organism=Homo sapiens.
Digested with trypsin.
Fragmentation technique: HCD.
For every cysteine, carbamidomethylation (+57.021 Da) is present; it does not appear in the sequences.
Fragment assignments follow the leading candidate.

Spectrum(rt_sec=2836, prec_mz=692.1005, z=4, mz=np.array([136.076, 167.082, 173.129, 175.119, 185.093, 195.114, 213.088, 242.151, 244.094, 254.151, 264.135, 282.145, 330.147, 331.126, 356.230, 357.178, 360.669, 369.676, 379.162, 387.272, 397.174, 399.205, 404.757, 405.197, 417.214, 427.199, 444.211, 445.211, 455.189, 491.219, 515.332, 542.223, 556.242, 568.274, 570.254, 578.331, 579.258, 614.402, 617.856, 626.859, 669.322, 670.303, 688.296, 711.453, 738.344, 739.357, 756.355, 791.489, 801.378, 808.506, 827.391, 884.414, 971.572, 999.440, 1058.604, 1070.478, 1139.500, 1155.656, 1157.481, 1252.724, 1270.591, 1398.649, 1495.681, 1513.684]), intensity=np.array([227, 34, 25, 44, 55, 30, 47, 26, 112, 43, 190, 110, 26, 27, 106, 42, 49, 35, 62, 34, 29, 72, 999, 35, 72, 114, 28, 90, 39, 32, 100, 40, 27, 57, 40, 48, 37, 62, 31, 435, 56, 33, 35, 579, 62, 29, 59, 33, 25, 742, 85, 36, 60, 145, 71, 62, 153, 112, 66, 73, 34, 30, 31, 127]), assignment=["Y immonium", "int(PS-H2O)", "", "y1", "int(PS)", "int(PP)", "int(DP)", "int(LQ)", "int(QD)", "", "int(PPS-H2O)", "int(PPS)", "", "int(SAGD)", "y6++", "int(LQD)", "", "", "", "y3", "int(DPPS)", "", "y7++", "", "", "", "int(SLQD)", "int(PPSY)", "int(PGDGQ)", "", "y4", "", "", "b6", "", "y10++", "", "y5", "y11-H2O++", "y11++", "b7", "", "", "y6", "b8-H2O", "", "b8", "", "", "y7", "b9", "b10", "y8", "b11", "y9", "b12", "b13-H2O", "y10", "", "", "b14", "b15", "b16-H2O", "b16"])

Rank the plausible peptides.
- LPGDGQTSAGDASLQDPPSYPPVQVIR - very high

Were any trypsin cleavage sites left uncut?
Missed cleavages: none.

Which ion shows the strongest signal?
At m/z 404.757 the ion is y7++, which denotes the last 7 residues (PPVQVIR), charge 2+.

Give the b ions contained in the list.
b6, b7, b8, b9, b10, b11, b12, b14, b15 and b16.

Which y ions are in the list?
y1, y3, y4, y5, y6, y7, y8, y9, y10 and y11.